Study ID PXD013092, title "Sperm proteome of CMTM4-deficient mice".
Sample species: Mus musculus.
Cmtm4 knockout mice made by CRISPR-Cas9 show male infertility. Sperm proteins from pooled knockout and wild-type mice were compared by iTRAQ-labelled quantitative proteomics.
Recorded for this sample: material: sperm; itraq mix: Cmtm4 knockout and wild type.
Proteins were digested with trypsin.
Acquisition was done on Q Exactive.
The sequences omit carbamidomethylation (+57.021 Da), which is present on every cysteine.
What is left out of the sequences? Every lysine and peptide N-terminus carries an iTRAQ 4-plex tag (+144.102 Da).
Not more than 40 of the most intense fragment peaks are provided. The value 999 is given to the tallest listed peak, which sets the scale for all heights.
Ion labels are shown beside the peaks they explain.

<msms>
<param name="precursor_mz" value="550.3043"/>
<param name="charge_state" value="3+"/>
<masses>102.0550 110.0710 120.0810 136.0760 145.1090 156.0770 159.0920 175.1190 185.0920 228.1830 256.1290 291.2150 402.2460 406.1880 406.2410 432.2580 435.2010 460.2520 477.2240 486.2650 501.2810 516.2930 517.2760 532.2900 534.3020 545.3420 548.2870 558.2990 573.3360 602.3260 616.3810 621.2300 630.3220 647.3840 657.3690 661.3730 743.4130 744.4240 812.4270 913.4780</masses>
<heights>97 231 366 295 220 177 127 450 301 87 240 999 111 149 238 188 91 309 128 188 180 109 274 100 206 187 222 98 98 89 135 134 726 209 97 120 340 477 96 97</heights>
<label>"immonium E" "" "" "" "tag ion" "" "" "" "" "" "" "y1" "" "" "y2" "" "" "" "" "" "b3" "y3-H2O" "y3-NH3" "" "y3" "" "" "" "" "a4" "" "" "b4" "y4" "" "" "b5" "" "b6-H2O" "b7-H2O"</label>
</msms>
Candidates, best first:
  LENELSTALQDK (99%)
Share of listed intensity explained: 43%
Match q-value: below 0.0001
Taxon: Mus musculus
Neutral mass: 1647.891 Da